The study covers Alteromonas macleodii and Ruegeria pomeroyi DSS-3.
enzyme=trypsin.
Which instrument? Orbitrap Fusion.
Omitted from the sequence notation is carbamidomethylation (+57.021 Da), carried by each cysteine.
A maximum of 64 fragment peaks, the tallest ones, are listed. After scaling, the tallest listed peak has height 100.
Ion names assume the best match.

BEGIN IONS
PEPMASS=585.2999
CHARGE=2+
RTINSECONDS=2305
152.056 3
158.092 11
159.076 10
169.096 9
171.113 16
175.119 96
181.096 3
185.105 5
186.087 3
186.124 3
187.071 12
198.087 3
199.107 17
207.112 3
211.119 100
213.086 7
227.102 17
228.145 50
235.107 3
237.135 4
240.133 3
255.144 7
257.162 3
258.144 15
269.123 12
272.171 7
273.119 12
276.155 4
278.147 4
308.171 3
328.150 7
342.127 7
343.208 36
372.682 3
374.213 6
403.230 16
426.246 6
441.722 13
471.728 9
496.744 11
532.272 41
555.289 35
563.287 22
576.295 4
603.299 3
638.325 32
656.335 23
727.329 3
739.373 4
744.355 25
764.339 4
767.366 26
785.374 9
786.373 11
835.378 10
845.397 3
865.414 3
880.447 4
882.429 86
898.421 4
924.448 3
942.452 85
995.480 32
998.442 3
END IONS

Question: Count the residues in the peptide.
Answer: It contains 10 residues.

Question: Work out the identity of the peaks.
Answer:
211.119	b2-NH3
175.119	y1
942.452	y8
228.145	b2
532.272	y4
995.480	b9
638.325	b6
767.366	b7
744.355	y6
199.107	PT internal
171.113	PT-CO internal
403.230	y3
273.119	y2-NH3
158.092	y1-NH3
471.728	y8^2
213.086	PD internal
342.127	PDE internal
426.246	b4
739.373	a7
880.447	b8
576.295	p-H2O^2
924.448	y8-H2O
845.397	y7
372.682	y6^2
308.171	b3-NH3
181.096	PT-H2O internal
727.329	y6-NH3

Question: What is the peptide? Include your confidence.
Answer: ARPTPDEIDR (prob. 99%)
Probable co-eluting peptide: ASQPETPDAPR/2 at m/z 584.78, with b2 159.076, y2 272.171, y3 343.208, y5 555.289, y6 656.335, y7 785.374, y8 882.429